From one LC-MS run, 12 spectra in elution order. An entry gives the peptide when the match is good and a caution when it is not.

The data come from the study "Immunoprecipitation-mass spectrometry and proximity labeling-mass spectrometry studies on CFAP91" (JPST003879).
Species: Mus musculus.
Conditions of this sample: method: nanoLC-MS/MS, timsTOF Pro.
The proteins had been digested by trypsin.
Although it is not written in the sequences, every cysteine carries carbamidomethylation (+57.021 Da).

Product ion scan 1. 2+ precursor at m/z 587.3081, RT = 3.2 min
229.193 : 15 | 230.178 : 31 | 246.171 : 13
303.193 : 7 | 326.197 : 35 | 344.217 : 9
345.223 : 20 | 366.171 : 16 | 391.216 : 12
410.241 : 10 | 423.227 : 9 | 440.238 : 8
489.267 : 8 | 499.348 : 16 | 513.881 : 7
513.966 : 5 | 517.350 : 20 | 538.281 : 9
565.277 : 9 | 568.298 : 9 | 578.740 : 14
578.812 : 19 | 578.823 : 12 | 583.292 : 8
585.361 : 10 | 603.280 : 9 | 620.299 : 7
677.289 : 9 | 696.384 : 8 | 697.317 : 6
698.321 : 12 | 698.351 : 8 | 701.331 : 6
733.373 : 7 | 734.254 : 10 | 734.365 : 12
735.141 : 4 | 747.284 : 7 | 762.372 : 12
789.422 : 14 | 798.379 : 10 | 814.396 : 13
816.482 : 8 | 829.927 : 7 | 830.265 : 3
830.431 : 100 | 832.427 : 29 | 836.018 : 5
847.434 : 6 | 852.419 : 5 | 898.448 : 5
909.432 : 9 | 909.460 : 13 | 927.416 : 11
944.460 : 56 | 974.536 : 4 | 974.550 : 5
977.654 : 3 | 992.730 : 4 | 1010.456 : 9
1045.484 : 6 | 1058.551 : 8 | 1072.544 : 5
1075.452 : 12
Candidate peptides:
1. TKNPLDQETK	very high, 98%
Molecular formula: C49H84N14O19; Precursor mass error: -1.8 ppm; Intensity explained: 24%; Cleavages seen: 5 of 9; Measured neutral mass: 1172.602 Da
Identified fragments:
- 620.299: y5
- 733.373: y6
- 830.431: y7
- 944.460: y8
- 1072.544: y9
- 423.227: b4-H2O
- 909.432: b8-NH3

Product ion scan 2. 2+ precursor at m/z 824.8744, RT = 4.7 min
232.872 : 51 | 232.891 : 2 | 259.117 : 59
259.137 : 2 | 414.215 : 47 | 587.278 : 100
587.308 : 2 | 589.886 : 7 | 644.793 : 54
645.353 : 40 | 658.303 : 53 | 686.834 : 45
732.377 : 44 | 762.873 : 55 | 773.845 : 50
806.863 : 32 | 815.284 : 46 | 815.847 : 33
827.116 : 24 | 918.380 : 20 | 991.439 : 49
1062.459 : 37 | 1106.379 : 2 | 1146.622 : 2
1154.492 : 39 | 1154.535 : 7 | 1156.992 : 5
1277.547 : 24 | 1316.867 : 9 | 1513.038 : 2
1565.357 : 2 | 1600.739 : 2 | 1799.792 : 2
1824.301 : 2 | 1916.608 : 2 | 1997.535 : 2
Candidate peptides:
1. EELSQAGDSSNEAVGR	high, 90%
Molecular formula: C64H105N21O30; Precursor mass error: +0.4 ppm; Intensity explained: 33%; Cleavages seen: 4 of 15; Measured neutral mass: 1647.734 Da
Identified fragments:
- 732.377: y7
- 991.439: y10
- 1277.547: y13
- 587.278: b5
- 658.303: b6
- 686.834: y14-H2O^2

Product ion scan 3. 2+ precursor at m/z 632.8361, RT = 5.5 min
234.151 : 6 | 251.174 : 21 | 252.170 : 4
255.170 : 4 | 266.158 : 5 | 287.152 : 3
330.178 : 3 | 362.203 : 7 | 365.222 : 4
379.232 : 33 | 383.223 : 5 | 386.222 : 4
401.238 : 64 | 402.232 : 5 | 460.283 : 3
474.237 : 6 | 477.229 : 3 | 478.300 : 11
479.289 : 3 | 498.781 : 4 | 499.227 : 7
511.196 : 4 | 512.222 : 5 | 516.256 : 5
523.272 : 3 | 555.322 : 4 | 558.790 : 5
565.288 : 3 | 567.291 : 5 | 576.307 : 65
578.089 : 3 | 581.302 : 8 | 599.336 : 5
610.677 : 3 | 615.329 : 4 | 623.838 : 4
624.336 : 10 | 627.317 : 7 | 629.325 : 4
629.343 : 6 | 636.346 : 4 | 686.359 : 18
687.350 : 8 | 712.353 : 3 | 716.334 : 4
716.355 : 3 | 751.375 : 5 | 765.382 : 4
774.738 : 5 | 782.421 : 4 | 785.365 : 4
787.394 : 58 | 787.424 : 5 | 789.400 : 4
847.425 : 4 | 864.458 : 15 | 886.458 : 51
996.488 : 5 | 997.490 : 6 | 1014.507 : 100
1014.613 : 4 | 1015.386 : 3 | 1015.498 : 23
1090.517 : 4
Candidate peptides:
1. IHQVTGLDPER	very high, 99%
Molecular formula: C54H89N17O18; Precursor mass error: +0.4 ppm; Intensity explained: 36%; Cleavages seen: 5 of 10; Measured neutral mass: 1263.658 Da
Identified fragments:
- 629.325: y5
- 787.394: y7
- 886.458: y8
- 1014.507: y9
- 636.346: b6
- 864.458: b8
- 997.490: y9-NH3
- 567.291: y10-H2O^2
- 847.425: b8-NH3
- 623.838: p-H2O^2

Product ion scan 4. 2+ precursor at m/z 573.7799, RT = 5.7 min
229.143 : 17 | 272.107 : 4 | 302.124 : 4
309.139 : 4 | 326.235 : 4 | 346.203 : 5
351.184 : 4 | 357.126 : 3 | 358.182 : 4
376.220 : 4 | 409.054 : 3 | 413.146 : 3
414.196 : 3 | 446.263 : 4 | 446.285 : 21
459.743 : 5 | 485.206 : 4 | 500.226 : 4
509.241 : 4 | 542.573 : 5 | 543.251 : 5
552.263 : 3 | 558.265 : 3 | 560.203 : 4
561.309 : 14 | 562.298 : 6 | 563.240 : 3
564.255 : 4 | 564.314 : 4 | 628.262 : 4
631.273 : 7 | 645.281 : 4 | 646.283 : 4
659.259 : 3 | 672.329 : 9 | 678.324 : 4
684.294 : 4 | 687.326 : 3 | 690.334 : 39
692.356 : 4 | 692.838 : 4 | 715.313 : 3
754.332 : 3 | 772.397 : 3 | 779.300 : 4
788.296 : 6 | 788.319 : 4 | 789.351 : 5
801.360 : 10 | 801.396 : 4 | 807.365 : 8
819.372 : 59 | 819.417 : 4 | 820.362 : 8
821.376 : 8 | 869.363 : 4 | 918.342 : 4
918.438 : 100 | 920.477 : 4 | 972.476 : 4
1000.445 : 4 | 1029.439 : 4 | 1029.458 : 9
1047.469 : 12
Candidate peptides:
1. VEVEEDGELK	very high, 99%
Molecular formula: C48H79N11O21; Precursor mass error: +0.0 ppm; Intensity explained: 48%; Cleavages seen: 6 of 9; Measured neutral mass: 1145.545 Da
Identified fragments:
- 446.263: y4
- 690.334: y6
- 819.372: y7
- 918.438: y8
- 1047.469: y9
- 1000.445: b9
- 672.329: y6-H2O
- 801.360: y7-H2O
- 1029.458: y9-H2O
- 869.363: b8-H2O

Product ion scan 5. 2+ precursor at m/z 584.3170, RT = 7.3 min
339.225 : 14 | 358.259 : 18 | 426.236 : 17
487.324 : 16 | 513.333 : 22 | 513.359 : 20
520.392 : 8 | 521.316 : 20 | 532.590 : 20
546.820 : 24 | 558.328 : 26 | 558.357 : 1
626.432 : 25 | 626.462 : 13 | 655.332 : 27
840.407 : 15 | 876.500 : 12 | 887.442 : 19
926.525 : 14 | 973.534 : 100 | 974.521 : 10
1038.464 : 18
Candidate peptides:
1. GHPSYLPLQR	high, 90%
Molecular formula: C53H82N16O14; Precursor mass error: -0.2 ppm; Intensity explained: 30%; Cleavages seen: 3 of 9; Measured neutral mass: 1166.619 Da
Identified fragments:
- 876.500: y7
- 973.534: y8
- 655.332: b6

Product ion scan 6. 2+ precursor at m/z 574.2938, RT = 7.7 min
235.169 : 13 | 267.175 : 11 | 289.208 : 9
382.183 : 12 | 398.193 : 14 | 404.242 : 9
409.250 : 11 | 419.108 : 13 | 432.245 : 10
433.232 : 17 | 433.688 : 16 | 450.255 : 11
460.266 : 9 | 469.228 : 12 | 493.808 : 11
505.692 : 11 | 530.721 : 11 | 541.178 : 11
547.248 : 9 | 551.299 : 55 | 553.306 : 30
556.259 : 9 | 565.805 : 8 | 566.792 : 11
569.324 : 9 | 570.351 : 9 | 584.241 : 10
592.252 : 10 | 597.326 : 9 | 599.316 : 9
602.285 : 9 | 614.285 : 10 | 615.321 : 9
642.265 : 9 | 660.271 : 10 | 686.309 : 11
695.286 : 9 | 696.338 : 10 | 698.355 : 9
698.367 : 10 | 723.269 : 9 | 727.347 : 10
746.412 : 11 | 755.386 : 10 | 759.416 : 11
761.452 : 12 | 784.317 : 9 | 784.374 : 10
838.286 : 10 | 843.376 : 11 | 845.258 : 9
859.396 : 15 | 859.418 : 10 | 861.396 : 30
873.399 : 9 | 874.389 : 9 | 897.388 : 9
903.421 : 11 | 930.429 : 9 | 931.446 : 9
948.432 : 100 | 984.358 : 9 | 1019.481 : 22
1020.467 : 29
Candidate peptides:
1. KASYFFDAAK	very high, 98%
Molecular formula: C55H78N12O15; Precursor mass error: +1.8 ppm; Intensity explained: 19%; Cleavages seen: 5 of 9; Measured neutral mass: 1146.573 Da
Identified fragments:
- 698.355: y6
- 948.432: y8
- 1019.481: y9
- 859.396: b7
- 930.429: b8
- 727.347: b6-NH3

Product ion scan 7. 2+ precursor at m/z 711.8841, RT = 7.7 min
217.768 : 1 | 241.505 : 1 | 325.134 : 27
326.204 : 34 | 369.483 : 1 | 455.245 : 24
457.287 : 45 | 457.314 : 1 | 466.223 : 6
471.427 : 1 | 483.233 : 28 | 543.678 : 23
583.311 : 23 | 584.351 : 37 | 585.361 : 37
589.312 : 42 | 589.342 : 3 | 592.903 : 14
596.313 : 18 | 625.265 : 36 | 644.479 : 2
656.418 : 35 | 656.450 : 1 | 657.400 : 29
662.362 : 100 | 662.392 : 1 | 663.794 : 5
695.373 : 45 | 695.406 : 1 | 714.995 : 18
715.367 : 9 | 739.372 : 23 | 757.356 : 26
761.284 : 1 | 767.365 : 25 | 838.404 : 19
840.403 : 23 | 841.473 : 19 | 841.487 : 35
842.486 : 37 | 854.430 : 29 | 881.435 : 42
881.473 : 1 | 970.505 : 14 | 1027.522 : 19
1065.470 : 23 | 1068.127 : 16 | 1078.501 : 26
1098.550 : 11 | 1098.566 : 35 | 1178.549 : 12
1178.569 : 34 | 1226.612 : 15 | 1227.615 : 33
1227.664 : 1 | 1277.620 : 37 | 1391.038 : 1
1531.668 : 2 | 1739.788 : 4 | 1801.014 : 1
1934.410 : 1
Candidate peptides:
1. VPGAAGEGQAPELVK	high, 90%
Molecular formula: C62H103N17O21; Precursor mass error: +1.5 ppm; Intensity explained: 17%; Cleavages seen: 7 of 14; Measured neutral mass: 1421.754 Da
Identified fragments:
- 585.361: y5
- 841.473: y8
- 970.505: y9
- 1027.522: y10
- 1098.566: y11
- 1226.612: y13
- 767.365: b9
- 838.404: b10
- 739.372: a9

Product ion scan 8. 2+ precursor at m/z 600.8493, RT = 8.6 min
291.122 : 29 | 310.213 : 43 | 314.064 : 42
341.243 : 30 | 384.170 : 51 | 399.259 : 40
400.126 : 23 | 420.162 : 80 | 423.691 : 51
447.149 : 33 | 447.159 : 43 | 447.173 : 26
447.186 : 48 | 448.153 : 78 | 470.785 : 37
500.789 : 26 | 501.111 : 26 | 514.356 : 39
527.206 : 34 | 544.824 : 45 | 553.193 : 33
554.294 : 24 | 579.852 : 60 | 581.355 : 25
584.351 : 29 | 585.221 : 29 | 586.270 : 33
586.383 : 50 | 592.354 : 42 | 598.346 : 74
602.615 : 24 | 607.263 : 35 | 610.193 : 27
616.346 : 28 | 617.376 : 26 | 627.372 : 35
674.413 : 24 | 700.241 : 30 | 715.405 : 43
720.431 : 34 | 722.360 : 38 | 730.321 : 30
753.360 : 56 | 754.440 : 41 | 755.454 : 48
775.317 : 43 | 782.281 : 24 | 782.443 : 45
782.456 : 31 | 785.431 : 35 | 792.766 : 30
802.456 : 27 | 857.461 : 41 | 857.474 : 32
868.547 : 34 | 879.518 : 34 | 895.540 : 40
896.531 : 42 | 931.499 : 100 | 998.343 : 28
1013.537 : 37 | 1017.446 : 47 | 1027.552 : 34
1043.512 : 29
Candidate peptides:
1. LREQALALMR	high, 90%
Molecular formula: C51H93N17O14S; Precursor mass error: +2.7 ppm; Intensity explained: 10%; Cleavages seen: 5 of 9; Measured neutral mass: 1199.684 Da
Identified fragments:
- 674.413: y6
- 802.456: y7
- 931.499: y8
- 782.456: b7
- 895.540: b8
- 785.431: y7-NH3

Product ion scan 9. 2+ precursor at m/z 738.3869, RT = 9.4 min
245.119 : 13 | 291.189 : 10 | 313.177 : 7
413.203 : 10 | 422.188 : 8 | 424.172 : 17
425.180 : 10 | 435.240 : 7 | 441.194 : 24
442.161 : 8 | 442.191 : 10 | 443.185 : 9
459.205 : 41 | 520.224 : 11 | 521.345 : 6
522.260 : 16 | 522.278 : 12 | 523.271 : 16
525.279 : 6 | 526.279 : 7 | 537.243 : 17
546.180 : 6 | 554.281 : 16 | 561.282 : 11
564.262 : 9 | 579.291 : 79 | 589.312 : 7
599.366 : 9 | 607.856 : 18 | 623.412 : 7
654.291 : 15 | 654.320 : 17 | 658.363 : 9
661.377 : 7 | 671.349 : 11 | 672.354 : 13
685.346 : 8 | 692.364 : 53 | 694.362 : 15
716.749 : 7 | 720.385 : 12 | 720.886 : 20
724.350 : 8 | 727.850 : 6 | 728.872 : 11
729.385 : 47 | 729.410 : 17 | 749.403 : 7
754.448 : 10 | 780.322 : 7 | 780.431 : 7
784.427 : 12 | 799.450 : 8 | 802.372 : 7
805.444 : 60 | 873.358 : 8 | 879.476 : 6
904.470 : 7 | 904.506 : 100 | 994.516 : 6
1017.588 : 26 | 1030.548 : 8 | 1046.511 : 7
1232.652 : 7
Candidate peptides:
1. QDQSIVLLGSSGSGK	high, 90%
Molecular formula: C61H106N18O24; Precursor mass error: -2.4 ppm; Intensity explained: 38%; Cleavages seen: 5 of 14; Measured neutral mass: 1474.759 Da
Identified fragments:
- 522.260: y6
- 692.364: y8
- 805.444: y9
- 904.506: y10
- 1017.588: y11
- 671.349: b6
- 784.427: b7
- 607.856: y13-H2O^2
- 442.161: b4-NH3
- 654.320: b6-NH3
- 879.476: b8-H2O
- 729.385: p-H2O^2

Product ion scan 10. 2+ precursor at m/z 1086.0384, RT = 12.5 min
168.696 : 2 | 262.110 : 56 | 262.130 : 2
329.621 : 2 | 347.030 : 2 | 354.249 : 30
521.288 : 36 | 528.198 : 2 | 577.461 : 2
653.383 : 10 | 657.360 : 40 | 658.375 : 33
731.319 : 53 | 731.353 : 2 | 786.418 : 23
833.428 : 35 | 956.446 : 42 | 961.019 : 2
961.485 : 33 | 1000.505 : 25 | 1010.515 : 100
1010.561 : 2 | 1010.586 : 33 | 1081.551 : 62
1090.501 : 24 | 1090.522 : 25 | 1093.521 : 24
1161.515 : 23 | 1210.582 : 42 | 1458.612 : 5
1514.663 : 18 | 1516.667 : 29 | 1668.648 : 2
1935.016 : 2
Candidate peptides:
1. LFVCEALQEAPGAQPQAVDK	high, 90%
Molecular formula: C95H151N25O31S; Precursor mass error: -4.9 ppm; Intensity explained: 41%; Cleavages seen: 5 of 19; Measured neutral mass: 2170.062 Da
Identified fragments:
- 657.360: y6
- 1010.515: y10
- 1081.551: y11
- 1210.582: y12
- 833.428: b7
- 961.485: b8
- 1090.522: b9

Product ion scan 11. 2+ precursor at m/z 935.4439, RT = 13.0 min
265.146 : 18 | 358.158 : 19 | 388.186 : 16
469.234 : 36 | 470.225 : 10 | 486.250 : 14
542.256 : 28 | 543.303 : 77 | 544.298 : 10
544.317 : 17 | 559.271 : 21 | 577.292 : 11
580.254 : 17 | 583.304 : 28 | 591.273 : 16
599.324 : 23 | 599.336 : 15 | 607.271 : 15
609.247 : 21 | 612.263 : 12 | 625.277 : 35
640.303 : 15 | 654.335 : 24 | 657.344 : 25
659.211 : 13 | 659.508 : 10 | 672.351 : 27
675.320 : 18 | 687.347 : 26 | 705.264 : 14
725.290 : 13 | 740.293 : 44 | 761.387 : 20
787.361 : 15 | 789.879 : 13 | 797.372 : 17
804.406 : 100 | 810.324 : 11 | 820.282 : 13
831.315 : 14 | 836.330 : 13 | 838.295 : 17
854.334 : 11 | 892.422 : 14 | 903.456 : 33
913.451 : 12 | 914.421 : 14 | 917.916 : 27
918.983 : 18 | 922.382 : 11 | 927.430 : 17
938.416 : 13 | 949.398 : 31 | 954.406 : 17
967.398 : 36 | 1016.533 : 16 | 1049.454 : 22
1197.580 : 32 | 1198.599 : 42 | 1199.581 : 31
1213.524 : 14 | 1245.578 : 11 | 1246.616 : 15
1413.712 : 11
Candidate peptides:
1. EYGFQDNLVFNPANNK	high, 90%
Molecular formula: C84H120N22O27; Precursor mass error: +2.1 ppm; Intensity explained: 28%; Cleavages seen: 6 of 15; Measured neutral mass: 1868.873 Da
Identified fragments:
- 657.344: y6
- 804.406: y7
- 903.456: y8
- 1016.533: y9
- 687.347: y12^2
- 740.293: b6
- 854.334: b7
- 967.398: b8
- 640.303: y6-NH3
- 787.361: y7-NH3
- 836.330: b7-H2O
- 949.398: b8-H2O
- 1049.454: b9-NH3

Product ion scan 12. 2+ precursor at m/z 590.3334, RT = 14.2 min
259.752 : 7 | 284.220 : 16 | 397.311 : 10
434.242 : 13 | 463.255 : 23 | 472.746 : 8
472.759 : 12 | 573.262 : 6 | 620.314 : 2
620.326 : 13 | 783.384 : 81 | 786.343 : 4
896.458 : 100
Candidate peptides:
1. LIGIKDMYAR	low, 60%
Measured neutral mass: 1178.652 Da
Identified fragments:
- 783.384: y6
- 896.458: y7